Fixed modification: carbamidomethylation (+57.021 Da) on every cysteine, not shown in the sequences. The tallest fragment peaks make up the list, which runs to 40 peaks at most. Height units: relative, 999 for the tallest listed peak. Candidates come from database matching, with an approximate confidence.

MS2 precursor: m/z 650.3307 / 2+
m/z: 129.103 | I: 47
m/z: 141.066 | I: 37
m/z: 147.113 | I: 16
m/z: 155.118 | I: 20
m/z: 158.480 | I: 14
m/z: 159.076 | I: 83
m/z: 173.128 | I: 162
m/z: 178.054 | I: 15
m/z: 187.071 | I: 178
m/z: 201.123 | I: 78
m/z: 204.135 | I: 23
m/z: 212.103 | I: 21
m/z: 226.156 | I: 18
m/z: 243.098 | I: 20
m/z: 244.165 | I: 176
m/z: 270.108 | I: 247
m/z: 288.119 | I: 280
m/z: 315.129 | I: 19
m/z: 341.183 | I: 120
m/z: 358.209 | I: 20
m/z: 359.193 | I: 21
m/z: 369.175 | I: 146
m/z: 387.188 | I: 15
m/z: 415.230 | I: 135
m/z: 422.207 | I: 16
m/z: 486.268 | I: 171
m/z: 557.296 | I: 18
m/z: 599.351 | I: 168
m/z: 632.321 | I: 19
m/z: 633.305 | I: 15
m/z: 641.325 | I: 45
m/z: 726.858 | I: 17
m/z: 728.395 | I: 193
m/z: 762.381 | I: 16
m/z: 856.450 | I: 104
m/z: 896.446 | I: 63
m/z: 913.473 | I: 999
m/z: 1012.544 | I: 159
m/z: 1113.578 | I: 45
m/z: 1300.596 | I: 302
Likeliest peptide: GETVGQELAGNPK
Match confidence: secure, 99%
Competing matches: n/a
PTMs: none
Monoisotopic mass: 1298.6466 Da
Error: +0.2 ppm
Matched intensity: 88%
Bond coverage: 11 of 12
Protein: Lactaldehyde dehydrogenase (aldA, P25553)
Protein's organism: Escherichia coli
Order not shown by the fragments: G1-E2
Marked peaks:
  147.113 y(1)
  244.165 y(2)
  358.209 y(3)
  415.230 y(4)
  486.268 y(5)
  599.351 y(6)
  728.395 y(7)
  856.450 y(8)
  913.473 y(9)
  1012.544 y(10)
  1113.578 y(11)
  557.296 y(11)^2
  187.071 b(2)
  288.119 b(3)
  387.188 b(4)
  129.103 y(1)-18
  226.156 y(2)-18
  341.183 y(3)-17
  896.446 y(9)-17
  270.108 b(3)-18
  369.175 b(4)-18
  159.076 a(2)
  359.193 a(4)
  641.325 precursor-18^2
  173.128 int. TV-28
  201.123 int. TV
  212.103 int. NP
  315.129 int. GQE

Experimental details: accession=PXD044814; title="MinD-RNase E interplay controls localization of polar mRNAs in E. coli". Species sampled: Escherichia coli. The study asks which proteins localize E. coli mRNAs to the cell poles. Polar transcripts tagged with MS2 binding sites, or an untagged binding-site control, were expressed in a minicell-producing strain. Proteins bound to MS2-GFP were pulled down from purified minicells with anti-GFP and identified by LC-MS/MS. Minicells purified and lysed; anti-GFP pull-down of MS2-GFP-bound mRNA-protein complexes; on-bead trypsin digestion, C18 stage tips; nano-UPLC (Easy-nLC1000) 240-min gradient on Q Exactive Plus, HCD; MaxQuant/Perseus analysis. Digest: trypsin. Acquisition was done on Q Exactive Plus. Multiply charged fragments may be listed at their singly charged m/z, since the data were charge-deconvoluted.